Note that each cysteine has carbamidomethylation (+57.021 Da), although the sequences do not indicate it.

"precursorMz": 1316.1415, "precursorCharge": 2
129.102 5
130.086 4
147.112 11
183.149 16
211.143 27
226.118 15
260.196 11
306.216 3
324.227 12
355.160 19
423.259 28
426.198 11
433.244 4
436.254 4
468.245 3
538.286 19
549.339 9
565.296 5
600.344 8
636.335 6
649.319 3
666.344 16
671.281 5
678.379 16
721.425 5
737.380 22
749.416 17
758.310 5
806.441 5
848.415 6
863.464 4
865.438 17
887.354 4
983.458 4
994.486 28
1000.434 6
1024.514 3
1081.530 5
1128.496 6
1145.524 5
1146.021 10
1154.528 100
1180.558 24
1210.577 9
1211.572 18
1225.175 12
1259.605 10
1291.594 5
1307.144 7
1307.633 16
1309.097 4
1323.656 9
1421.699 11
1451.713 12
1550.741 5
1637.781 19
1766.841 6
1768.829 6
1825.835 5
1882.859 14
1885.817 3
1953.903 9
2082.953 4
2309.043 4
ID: LPLPQEAGGMSELQWEQAQDYLK (0.99)
Molecular formula: C117H179N29O38S; Precursor mass error: -0.1 ppm; Share of listed intensity explained: 83%; Source protein: Matrilysin (MMP7, P09237); Taxon: Homo sapiens; Neutral mass: 2630.268 Da
Interpreted peaks: 129.102 y1-H2O | 130.086 y1-NH3 | 147.112 y1 | 183.149 a2 | 211.143 b2 | 226.118 PQ internal | 260.196 y2 | 306.216 b3-H2O | 324.227 b3 | 355.160 PQE internal | 423.259 y3 | 426.198 PQEA internal | 436.254 PLPQ internal | 468.245 LPQE internal | 538.286 y4 | 549.339 b5 | 565.296 PLPQE internal | 636.335 PLPQEA internal | 649.319 y5-NH3 | 666.344 y5 | 678.379 b6 | 721.425 a7 | 737.380 y6 | 749.416 b7 | 806.441 b8 | 848.415 y7-NH3 | 863.464 b9 | 865.438 y7 | 1081.530 b11 | 1145.524 y20-H2O²⁺ | 1146.021 y20-NH3²⁺ | 1154.528 y20²⁺ | 1180.558 y9 | 1210.577 b12 | 1259.605 y22²⁺ | 1291.594 y10-NH3 | 1307.633 precursor-NH3²⁺ | 1323.656 b13 | 1421.699 y11 | 1451.713 b14 | 1550.741 y12 | 1637.781 b15 | 1766.841 b16 | 1768.829 y14 | 1825.835 y15 | 1882.859 y16 | 1953.903 y17 | 2082.953 y18

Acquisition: The sample under study is from Homo sapiens. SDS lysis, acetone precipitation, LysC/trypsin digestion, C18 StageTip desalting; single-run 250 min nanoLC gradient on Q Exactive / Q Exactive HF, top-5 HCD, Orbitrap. MS2 fragmentation method: HCD.